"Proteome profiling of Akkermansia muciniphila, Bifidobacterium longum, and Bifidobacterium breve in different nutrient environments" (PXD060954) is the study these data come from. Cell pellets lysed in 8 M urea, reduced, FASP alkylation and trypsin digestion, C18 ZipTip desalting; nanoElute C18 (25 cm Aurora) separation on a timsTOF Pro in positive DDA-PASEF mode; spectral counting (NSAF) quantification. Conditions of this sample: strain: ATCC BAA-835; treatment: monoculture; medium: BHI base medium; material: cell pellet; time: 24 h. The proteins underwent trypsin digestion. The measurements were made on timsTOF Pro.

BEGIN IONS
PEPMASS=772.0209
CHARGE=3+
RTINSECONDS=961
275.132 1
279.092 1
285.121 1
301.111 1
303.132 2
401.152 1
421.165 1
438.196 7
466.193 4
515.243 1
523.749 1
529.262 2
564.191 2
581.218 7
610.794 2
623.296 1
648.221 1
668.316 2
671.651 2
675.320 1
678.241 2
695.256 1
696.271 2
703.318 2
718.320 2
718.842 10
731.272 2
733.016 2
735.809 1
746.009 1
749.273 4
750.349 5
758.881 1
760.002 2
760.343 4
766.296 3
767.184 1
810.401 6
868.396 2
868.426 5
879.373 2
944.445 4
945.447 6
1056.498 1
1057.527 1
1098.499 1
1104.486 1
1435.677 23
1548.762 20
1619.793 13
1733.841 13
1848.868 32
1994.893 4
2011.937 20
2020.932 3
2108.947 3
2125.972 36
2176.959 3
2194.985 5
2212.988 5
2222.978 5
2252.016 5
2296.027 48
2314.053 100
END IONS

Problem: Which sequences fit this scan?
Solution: {"TSNYDNAITNYLGHQSAESTK": "near certain"}

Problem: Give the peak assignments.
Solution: a3 275.132; b3-H2O 285.121; internal DNA 301.111; b3 303.132; a4 438.196; b4 466.193; y10++ 529.262; b5-NH3 564.191; b5 581.218; y11++ 610.794; b6-NH3 678.241; b6 695.256; b7-NH3 749.273; y7 750.349; b7 766.296; y15++ 810.401; b8 879.373; y9 944.445; y10 1057.527; y20-NH3++ 1098.499; y13 1435.677; y14 1548.762; y15 1619.793; y16 1733.841; y17 1848.868; y18-NH3 1994.893; y18 2011.937; y19-NH3 2108.947; y19 2125.972; y20-H2O 2194.985; y20 2212.988; precursor 2314.053

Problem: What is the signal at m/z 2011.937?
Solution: The signal at m/z 2011.937 is annotated y18: the last 18 residues (YDNAITNYLGHQSAESTK), charge 1+.